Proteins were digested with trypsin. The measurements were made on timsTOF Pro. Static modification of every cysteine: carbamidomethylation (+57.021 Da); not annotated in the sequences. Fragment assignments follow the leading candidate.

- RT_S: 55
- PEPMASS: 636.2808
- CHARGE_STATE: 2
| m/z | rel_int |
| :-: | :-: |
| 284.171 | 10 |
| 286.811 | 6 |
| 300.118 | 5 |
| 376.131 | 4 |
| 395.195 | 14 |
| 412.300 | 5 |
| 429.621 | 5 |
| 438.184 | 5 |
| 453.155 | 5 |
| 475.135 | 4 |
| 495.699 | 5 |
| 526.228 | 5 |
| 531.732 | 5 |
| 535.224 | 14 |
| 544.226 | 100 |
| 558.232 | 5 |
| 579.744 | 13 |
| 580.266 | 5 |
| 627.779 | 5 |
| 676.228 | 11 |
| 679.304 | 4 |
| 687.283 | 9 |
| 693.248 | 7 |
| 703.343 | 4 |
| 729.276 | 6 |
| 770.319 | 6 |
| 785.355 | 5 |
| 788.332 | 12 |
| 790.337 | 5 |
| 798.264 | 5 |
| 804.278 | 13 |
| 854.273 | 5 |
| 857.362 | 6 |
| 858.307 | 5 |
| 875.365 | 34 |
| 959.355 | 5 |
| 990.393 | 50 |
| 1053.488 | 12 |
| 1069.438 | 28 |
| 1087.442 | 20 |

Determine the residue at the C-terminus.
Lysine (K)

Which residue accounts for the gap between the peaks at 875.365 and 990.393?
The spacing of 115.028 matches aspartate (D), whose residue mass is 115.027.

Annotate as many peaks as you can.
544.226 is y9^2, 990.393 is y8, 875.365 is y7, 1069.438 is y9-H2O, 1087.442 is y9, 535.224 is y9-H2O^2, 579.744 is y10^2, 788.332 is y6, 284.171 is y2, 687.283 is y5, 770.319 is y6-H2O, 857.362 is y7-H2O, 495.699 is y8^2, 300.118 is int. PDS, 438.184 is y7^2

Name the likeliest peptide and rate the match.
  LAPDSTCDQHK, probable

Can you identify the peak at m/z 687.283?
m/z 687.283 is y5: the last 5 residues (CDQHK), charge 1+.

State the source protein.
C3/C5 convertase (LOC113115417, A0A6P6QZQ3, Carassius auratus), residues 682 to 692 (shared; other genes: 5).

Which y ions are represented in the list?
y2, y5, y6, y7, y8, y9 and y10.

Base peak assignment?
The m/z 544.226 peak is y9^2, meaning the last 9 residues (PDSTCDQHK), charge 2+.